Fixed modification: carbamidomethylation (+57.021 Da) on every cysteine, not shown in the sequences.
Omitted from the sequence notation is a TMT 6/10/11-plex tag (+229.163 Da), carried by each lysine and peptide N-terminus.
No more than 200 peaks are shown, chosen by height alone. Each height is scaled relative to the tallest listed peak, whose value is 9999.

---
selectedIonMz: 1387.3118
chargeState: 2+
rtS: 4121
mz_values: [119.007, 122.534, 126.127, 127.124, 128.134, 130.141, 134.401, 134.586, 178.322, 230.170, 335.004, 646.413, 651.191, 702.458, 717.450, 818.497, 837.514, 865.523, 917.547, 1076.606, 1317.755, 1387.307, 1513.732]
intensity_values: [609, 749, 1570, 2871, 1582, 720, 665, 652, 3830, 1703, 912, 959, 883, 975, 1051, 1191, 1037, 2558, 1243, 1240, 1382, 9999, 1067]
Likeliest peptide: DKYPNLQVIGGNVVTAAQAK (good)
Elemental formula: C116[13C]12H212N29[15N]3O35
Share of listed intensity explained: 48%
Backbone bonds with an ion: 7 of 19
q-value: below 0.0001
Protein: Inosine-5'-monophosphate dehydrogenase 2 (IMPDH2, P12268)
Location: 292-311
Precursor neutral mass: 2772.609 Da
Matched peaks: 126.127: reporter, 127.124: reporter, 128.134: reporter, 130.141: reporter, 230.170: tag ion, 646.413: y4, 702.458: b2, 717.450: y5, 818.497: y6, 837.514: a3, 865.523: b3, 1076.606: b5, 1317.755: b7

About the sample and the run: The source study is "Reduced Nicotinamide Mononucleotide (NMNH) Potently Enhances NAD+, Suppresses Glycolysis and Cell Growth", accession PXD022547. Biological source: Homo sapiens. Conditions of this sample: material: cultured cells. Protease: trypsin. Mass spectrometer Orbitrap Fusion Lumos, fragmentation HCD.